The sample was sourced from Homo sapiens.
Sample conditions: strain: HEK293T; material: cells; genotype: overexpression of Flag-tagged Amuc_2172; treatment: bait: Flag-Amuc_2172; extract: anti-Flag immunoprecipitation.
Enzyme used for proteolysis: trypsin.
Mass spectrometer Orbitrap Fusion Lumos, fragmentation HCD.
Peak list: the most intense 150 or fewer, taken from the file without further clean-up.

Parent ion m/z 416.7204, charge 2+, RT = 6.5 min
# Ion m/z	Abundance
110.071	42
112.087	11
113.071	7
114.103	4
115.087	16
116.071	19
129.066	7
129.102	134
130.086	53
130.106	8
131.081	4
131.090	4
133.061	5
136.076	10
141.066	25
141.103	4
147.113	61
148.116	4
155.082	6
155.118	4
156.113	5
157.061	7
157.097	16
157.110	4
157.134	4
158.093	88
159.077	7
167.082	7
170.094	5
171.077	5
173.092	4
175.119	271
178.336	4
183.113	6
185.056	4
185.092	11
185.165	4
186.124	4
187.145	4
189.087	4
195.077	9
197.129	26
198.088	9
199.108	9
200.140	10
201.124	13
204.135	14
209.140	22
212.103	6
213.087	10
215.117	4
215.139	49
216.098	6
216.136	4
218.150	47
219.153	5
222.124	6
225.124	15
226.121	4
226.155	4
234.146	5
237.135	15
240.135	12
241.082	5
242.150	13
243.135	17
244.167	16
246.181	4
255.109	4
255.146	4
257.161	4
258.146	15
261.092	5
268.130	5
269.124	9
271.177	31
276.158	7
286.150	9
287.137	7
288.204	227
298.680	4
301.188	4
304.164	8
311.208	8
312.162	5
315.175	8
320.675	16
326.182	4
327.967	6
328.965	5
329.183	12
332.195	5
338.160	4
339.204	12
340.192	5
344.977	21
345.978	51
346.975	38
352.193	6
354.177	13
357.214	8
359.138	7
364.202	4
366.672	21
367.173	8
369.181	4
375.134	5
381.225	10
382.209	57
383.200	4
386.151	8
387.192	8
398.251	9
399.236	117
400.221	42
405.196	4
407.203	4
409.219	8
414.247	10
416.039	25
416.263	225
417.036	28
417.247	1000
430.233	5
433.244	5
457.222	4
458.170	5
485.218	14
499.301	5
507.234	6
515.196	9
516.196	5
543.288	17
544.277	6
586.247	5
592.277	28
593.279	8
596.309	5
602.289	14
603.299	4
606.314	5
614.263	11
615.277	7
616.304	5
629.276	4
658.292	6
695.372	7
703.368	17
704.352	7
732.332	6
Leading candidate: HVYTNAK - 90%
Modified residues: none; Calculated monoisotopic mass: 831.4239 Da; Error: +2.8 ppm; Share of listed intensity explained: 12%; From protein: Ubiquitin carboxyl-terminal hydrolase 16 (USP16, Q9Y5T5); Protein positions: 675-681; Organism: Homo sapiens; Precursor neutral mass: 831.426 Da
Explained peaks: 110.071 [imm. H], 129.102 [y(1)-H2O], 130.086 [y(1)-NH3], 130.106 [y(1)-H2O isotope], 131.090 [y(1)-NH3 isotope], 136.076 [imm. Y], 147.113 [y(1)], 148.116 [y(1) isotope], 200.140 [y(2)-H2O], 201.124 [y(2)-NH3], 209.140 [a(2)], 218.150 [y(2)], 219.153 [y(2) isotope], 237.135 [b(2)], 332.195 [y(3)], 433.244 [y(4)], 596.309 [y(5)], 695.372 [y(6)]